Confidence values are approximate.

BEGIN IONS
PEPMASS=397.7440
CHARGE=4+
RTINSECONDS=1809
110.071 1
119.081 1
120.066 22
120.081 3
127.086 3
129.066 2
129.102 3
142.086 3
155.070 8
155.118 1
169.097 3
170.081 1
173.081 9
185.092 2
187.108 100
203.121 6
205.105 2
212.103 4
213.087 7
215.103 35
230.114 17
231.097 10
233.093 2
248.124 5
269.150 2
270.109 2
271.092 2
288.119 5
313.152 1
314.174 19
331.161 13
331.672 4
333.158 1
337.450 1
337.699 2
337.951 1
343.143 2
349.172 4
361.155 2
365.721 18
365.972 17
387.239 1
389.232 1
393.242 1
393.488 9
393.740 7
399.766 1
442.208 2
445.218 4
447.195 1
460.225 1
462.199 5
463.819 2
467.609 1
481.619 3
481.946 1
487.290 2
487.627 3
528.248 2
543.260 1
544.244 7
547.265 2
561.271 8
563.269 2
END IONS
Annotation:
y7^2	463.82
b5^2	331.67
y1-H2O	129.10
parent-H2O^4	393.24
parent-NH3^4	393.49
immonium F	120.08
parent-NH3^4 13C	393.74
Suggested sequence: RRFSDIQIRRLK, probability 0.60; something else, probability 0.40

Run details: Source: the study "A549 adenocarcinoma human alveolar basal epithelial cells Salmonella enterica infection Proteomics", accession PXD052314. Organisms in this study: Escherichia coli and Homo sapiens. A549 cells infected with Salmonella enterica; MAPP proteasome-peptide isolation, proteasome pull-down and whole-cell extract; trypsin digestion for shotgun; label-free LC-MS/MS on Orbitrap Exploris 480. Sample details: strain: A549; material: cells. The peptides were measured without protease digestion. Spectra were acquired by HCD fragmentation; the instrument was Orbitrap Exploris 480.